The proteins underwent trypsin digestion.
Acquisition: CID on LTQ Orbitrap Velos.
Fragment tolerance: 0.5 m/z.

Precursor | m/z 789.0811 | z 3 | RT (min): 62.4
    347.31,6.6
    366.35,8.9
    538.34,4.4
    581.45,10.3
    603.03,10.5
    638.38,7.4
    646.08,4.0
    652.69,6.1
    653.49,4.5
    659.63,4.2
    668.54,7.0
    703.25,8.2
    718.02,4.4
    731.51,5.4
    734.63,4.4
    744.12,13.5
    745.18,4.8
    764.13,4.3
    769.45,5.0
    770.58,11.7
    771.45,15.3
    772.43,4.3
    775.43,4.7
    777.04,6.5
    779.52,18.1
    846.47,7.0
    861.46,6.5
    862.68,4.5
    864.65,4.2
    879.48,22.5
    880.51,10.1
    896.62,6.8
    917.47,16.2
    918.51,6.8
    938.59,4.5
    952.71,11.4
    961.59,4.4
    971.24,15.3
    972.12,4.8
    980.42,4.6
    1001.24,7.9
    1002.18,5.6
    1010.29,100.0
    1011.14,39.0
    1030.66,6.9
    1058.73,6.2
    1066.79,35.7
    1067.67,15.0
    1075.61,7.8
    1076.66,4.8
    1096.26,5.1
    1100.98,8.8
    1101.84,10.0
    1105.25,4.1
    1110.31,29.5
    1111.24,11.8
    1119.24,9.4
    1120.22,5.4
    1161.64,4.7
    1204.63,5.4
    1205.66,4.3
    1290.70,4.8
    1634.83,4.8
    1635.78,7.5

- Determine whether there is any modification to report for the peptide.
  No modification to report.

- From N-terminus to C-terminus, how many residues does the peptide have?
  Peptide length = 24 residues.

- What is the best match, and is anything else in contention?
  {"RGPGGGVGPGSPVEMLADRLDLSK": "99%"}

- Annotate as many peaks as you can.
  1010.29 (b21²⁺) | 1066.79 (b22²⁺) | 1110.31 (b23²⁺) | 879.48 (b11) | 917.47 (y8) | 971.24 (y19²⁺) | 744.12 (y13²⁺) | 952.71 (b20²⁺) | 603.03 (b14²⁺) | 581.45 (b7 or y10²⁺) | 880.51 (b11 isotope) | 366.35 (y6²⁺) | 1100.98 (b23-H2O²⁺) | 1075.61 (b13) | 638.38 (b8) | 668.54 (b15²⁺) | 846.47 (y7) | 1030.66 (y9) | 918.51 (y8 isotope) | 347.31 (y3) | 861.46 (b11-H2O) | 1204.63 (b14) | 731.51 (y6) | 1634.83 (b18) | 1290.70 (y11) | 1161.64 (y10) | 775.43 (b10-NH3) | 1205.66 (b14 isotope) | 864.65 (y16²⁺) | 1105.25 (y23²⁺) | 646.08 (y11²⁺)

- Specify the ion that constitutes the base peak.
  m/z 1010.29 is labelled b21²⁺, which refers to the first 21 residues (RGPGGGVGPGSPVEMLADRLD), charge 2+.

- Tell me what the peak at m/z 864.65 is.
  At m/z 864.65: y16²⁺, corresponding to the last 16 residues (PGSPVEMLADRLDLSK), charge 2+.

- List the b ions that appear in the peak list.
  b8, b11, b13, b14, b15, b18, b20, b21, b22 and b23.

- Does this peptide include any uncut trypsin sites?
  The count is 2, after R1 and R19.